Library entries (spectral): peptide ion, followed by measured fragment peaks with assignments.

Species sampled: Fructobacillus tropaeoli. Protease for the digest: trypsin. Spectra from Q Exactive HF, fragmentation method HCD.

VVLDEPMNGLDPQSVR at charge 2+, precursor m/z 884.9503
55.055 4
70.066 33 P immonium
72.081 56 V immonium
84.045 4 E-H2O immonium
84.081 4
86.097 61 L/I immonium
87.056 6 N immonium
101.071 5 Q immonium
102.055 7 E immonium
104.053 9 M immonium
110.072 7
120.081 6
129.102 6
147.113 7
153.103 5
169.097 5
171.149 68 a2
175.119 20 y1
185.127 4
185.165 7 internal VL-CO
187.071 4
199.144 100 b2
200.145 5
201.105 10
201.124 7 internal LD-CO
212.984 33
213.159 8 internal VL
228.134 4
229.096 4
229.120 25 internal LD
245.077 14 internal DE
252.135 5
261.090 4
264.135 5
270.146 5
274.188 5 y2
283.164 6
292.129 7
303.728 10
312.227 10 b3
328.186 10 internal VLD
343.143 7 internal PMN
344.145 18
358.161 21 internal LDE
359.160 4
361.220 11 y3
375.134 9
383.227 10
416.247 4
417.252 4
427.256 17 b4
429.240 6
443.214 10
457.230 20 internal VLDE
469.319 4
496.314 10
497.313 15
528.303 5 a5
556.292 4 b5
586.232 5
586.330 81 y5
596.380 10
628.277 8 internal PMNGLD
701.359 7 y6
Reliability: confident